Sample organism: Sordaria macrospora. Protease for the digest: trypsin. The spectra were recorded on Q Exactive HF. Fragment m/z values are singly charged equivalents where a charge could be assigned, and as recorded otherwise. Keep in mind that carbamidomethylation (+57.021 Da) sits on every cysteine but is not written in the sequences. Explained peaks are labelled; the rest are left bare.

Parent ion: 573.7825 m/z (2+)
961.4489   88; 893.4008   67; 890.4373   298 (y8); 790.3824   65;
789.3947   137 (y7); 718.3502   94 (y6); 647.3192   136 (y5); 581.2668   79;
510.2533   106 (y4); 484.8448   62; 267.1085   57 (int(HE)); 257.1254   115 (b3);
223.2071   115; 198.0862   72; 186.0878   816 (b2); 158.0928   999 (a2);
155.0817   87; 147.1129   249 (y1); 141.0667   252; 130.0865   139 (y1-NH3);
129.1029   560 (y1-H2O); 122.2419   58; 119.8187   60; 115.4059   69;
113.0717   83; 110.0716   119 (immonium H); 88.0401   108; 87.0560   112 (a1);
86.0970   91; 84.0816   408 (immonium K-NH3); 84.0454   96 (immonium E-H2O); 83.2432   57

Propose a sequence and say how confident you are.
1. NAATAAHEAYK (very strong, 99%)